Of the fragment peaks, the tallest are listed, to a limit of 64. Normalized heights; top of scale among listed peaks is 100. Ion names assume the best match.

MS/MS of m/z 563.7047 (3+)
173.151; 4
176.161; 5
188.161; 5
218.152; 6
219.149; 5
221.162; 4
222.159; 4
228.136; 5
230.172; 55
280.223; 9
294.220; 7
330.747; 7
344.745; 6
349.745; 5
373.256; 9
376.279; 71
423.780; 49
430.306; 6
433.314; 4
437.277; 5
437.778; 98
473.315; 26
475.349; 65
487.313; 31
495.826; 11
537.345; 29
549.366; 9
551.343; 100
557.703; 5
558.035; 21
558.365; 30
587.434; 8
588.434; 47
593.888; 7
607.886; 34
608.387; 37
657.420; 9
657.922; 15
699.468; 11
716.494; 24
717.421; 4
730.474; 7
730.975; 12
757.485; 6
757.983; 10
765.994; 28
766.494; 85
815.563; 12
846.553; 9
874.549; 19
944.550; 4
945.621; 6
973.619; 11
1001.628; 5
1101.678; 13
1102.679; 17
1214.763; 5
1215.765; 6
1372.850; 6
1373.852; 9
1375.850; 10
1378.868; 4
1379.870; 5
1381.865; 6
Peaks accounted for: b6 2+ at 551.34, b4 2+ at 437.78, y1 at 376.28, y2 at 475.35, intact tag at 230.17, y3 at 588.43, b7 2+ 13C at 608.39, b7 2+ at 607.89, b5 2+ at 487.31, precursor-NH3 3+ 13C at 558.37, y4 at 716.49, precursor-NH3 3+ at 558.04, b4 at 874.55, y8 at 1102.68, b6 at 1101.68, y5 at 815.56, b5 at 973.62, y4-NH3 at 699.47, b8 2+ at 657.42, a4 at 846.55, b3 2+ at 373.26, b1 at 587.43, b1 2+ at 294.22, a5 at 945.62, b2 2+ at 344.75, b7 13C at 1215.77, b7 at 1214.76, precursor-H2O 3+ at 557.70, internal VQ at 228.14, y7 at 1001.63
Best hit: (+229.16)-K(+229.16)TGEVQLVK(+229.16) - 0.99
Mods: a TMT 6/10/11-plex tag on the N-terminus, a TMT 6/10/11-plex tag on K1 and a TMT 6/10/11-plex tag on K9
Formula: C68[13C]12H140N15[15N]3O20
Matched intensity: 65%
Bond coverage: 8 of 8
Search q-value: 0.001
Protein match: Proline--tRNA ligase (proS, B8FR28)

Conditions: Material from Desulfitobacterium hafniense DCB-2 was analysed. Experimental condition: strain: DCB-2; material: cells; extract: OFF-Gel peptide fraction; fraction: 11. Digestion enzyme: trypsin. The instrument in this experiment was Orbitrap Fusion Lumos; ions were fragmented by HCD.